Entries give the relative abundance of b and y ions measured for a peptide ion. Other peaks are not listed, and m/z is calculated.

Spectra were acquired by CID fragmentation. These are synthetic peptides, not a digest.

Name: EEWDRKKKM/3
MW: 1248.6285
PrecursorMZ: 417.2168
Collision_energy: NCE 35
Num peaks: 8
150.058 8 y1
345.726 32 y5^2+
403.239 12 y6^2+
496.279 16 y7^2+
534.343 8 y4
550.796 100 b8^2+
560.199 24 b4
560.800 4 y8^2+

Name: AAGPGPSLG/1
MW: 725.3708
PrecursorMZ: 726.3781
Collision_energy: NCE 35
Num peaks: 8
354.177 1 b5
373.208 11 y4
430.230 1 y5
527.282 67 y6
538.262 9 b7
584.304 100 y7
651.346 56 b8
655.341 2 y8

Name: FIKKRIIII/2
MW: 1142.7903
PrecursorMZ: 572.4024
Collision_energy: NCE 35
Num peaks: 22
245.186 3 y2
259.178 1 b4^2+
261.160 11 b2
314.231 1 y5^2+
358.270 2 y3
378.279 1 y6^2+
389.255 3 b3
393.771 2 b6^2+
442.326 24 y7^2+
450.313 21 b7^2+
471.354 3 y4
498.868 12 y8^2+
506.855 100 b8^2+
517.350 5 b4
627.455 7 y5
673.451 1 b5
755.550 14 y6
786.535 3 b6
883.645 34 y7
899.619 7 b7
996.729 1 y8
1012.703 4 b8

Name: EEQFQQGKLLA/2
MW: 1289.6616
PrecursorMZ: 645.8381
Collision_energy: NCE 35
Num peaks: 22
203.139 5 y2
259.092 2 b2
316.223 4 y3
387.151 4 b3
444.318 2 y4
452.766 2 y8^2+
488.230 5 b8^2+
501.340 10 y5
516.795 3 y9^2+
534.219 2 b4
544.772 40 b9^2+
581.317 3 y10^2+
601.314 100 b10^2+
629.398 6 y6
662.278 3 b5
757.457 2 y7
790.337 6 b6
847.358 2 b7
904.525 3 y8
975.453 4 b8
1032.584 1 y9
1088.537 18 b9

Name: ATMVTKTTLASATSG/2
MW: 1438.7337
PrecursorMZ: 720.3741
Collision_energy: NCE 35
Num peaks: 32
264.119 10 y3
304.133 2 b3
335.156 8 y4
403.201 7 b4
417.723 4 b8^2+
422.188 35 y5
474.265 1 b9^2+
493.225 39 y6
504.249 8 b5
509.784 2 b10^2+
553.300 8 b11^2+
568.812 1 y12^2+
588.818 20 b12^2+
606.309 23 y7
632.344 13 b6
634.332 12 y13^2+
639.342 75 b13^2+
682.858 35 b14^2+
684.856 8 y14^2+
707.357 7 y8
733.391 8 b7
808.405 7 y9
834.439 21 b8
936.500 8 y10
947.523 70 b9
1018.560 100 b10
1037.547 21 y11
1105.592 36 b11
1136.616 6 y12
1176.629 33 b12
1267.656 4 y13
1277.677 4 b13

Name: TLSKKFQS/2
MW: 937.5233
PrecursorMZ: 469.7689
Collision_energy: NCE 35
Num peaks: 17
215.139 31 b2
215.637 14 b4^2+
234.108 5 y2
302.171 5 b3
319.187 2 y5^2+
353.218 8 b6^2+
362.703 37 y6^2+
381.177 3 y3
417.248 9 b7^2+
419.245 15 y7^2+
430.266 9 b4
509.272 14 y4
558.361 5 b5
637.367 11 y5
705.429 6 b6
724.399 100 y6
833.488 2 b7

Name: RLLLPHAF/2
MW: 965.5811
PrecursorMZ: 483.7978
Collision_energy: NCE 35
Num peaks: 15
166.086 12 y1
237.123 6 y2
248.684 3 b4^2+
297.210 2 b5^2+
365.740 100 b6^2+
374.182 3 y3
383.277 2 b3
401.258 75 b7^2+
405.747 11 y7^2+
471.235 14 y4
496.361 23 b4
584.319 1 y5
593.413 11 b5
730.472 15 b6
801.509 8 b7

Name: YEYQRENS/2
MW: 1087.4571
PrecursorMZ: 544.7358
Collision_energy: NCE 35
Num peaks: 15
220.093 4 y2
293.113 60 b2
349.135 1 y3
398.683 11 y6^2+
435.193 2 b6^2+
456.177 9 b3
463.204 5 y7^2+
492.215 56 b7^2+
505.237 18 y4
584.235 6 b4
633.295 17 y5
740.336 6 b5
796.358 100 y6
869.379 10 b6
925.401 4 y7

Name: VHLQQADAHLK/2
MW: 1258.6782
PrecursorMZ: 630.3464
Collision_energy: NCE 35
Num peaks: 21
237.135 43 b2
260.197 4 y2
350.219 32 b3
397.256 5 y3
468.293 34 y4
478.277 10 b4
500.752 28 b9^2+
512.283 6 y9^2+
557.294 28 b10^2+
580.812 62 y10^2+
583.320 10 y5
606.336 13 b5
654.357 14 y6
677.373 7 b6
782.416 22 y7
792.400 33 b7
863.437 9 b8
910.474 39 y8
1000.496 12 b9
1023.558 100 y9
1113.580 6 b10

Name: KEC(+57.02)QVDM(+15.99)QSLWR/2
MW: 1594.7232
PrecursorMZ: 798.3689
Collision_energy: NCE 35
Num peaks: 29
258.145 2 b2
361.198 21 y2
418.175 4 b3
418.708 1 y6^2+
454.186 2 b7^2+
474.282 10 y3
476.221 1 y7^2+
518.215 2 b8^2+
525.755 1 y8^2+
546.234 3 b4
561.314 26 y4
618.273 4 b10^2+
645.302 18 b5
669.800 17 y10^2+
689.373 17 y5
711.313 4 b11^2+
734.321 23 y11^2+
760.329 98 b6
836.408 100 y6
907.365 4 b7
951.435 60 y7
1035.423 9 b8
1050.504 27 y8
1122.455 5 b9
1178.562 17 y9
1235.539 13 b10
1338.593 23 y10
1421.619 10 b11
1467.635 16 y11

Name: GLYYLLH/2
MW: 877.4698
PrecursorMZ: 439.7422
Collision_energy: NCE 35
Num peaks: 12
156.077 2 y1
171.113 22 b2
269.161 7 y2
334.176 18 b3
354.689 54 y5^2+
382.245 14 y3
411.231 6 y6^2+
497.239 5 b4
545.308 46 y4
610.324 6 b5
708.372 100 y5
723.408 2 b6

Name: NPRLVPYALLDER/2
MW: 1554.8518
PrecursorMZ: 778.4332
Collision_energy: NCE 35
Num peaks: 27
304.162 56 y2
368.204 4 b3
419.188 2 y3
456.259 2 b8^2+
481.288 3 b4
488.759 2 y8^2+
532.273 2 y4
569.343 2 b10^2+
580.357 10 b5
594.835 2 y10^2+
626.856 2 b11^2+
645.357 2 y5
672.885 9 y11^2+
677.409 2 b6
691.377 3 b12^2+
716.394 7 y6
721.412 7 y12^2+
840.473 2 b7
879.457 3 y7
911.510 5 b8
976.510 28 y8
1024.594 4 b9
1075.578 7 y9
1137.678 5 b10
1188.662 9 y10
1252.705 100 b11
1381.747 11 b12